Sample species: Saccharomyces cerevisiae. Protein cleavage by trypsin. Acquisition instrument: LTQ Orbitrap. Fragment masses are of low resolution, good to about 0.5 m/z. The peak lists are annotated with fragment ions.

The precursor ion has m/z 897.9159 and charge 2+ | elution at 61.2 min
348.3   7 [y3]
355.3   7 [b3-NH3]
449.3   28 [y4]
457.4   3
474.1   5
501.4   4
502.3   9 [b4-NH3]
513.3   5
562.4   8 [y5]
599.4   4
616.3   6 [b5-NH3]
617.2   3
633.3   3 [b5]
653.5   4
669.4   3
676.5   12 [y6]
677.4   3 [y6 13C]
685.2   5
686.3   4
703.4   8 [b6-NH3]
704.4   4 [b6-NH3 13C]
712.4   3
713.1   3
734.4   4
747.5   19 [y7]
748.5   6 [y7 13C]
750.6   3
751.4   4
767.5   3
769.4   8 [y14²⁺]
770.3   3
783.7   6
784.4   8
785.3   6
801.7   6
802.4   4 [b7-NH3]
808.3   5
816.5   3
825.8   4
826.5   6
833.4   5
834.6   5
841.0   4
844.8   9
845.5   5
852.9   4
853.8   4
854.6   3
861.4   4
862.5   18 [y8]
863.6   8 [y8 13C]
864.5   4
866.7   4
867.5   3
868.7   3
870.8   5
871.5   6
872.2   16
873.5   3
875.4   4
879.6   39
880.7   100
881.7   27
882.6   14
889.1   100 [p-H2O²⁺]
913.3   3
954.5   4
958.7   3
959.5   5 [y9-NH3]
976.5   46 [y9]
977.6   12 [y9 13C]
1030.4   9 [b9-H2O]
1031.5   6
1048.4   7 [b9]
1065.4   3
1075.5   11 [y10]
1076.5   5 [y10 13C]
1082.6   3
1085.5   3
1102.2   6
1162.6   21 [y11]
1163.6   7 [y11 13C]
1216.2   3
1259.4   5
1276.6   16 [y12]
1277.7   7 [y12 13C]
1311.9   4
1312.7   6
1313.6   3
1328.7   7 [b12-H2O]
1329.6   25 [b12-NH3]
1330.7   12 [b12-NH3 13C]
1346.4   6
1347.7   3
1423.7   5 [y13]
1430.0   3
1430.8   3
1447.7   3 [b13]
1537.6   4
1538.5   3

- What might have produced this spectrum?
  QENFNSVNDANITSNK
Confidence: 0.99
Other possibilities: none found

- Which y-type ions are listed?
  y3, y4, y5, y6, y7, y8, y9, y10, y11, y12, y13 and y14.